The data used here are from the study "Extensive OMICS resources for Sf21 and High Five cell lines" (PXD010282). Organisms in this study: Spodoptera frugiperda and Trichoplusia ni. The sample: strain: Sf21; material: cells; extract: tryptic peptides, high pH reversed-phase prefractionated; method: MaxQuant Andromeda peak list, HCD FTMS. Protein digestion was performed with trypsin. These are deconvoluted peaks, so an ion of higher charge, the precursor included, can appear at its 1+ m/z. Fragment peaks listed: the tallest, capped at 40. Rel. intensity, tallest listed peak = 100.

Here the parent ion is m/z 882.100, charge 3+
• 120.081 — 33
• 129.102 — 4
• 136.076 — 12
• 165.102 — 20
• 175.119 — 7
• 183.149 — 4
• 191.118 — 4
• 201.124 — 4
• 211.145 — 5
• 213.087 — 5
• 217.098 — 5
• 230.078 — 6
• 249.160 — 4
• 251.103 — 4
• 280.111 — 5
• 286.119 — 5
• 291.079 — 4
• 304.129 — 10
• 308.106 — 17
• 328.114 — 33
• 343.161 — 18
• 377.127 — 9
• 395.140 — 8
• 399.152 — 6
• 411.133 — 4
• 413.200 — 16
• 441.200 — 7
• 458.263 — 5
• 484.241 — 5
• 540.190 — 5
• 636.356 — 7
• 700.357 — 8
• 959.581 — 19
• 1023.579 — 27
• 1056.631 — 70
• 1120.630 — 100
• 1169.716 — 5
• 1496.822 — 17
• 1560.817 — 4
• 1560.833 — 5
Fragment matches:
1120.630  y9
1056.631  y9-CH4SO
328.114  int. PDD
120.081  Imm-F
1023.579  y8
959.581  y8-CH4SO
343.161  int. IND
1496.822  y13-CH4SO
308.106  b2
136.076  Imm-Y
377.127  b3-H2O
700.357  y5
395.140  b3
636.356  y5-CH4SO
441.200  int. PDDI
175.119  y1
399.152  int. APDD
230.078  int. ND
1169.716  y10-CH4SO
213.087  int. PD
211.145  int. IP
540.190  b4-H2O
280.111  a2
251.103  int. SY
1560.817  y13
183.149  int. IP-CO
411.133  int. C[+57.0215]SY
Matches:
#1 FC[+57.0215]SYINDLAPDDIPPLIHQM[+15.9949]LR [fairly high, 90%]
Elemental formula: C118H182N30O35S2
Share of listed intensity explained: 83%
Cleavages seen: 7 of 21
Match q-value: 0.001
Observed mass: 2643.278 Da
Order taken from the database: F1-C2, Y4-A9, P10-I13, P15-I17, H18-L21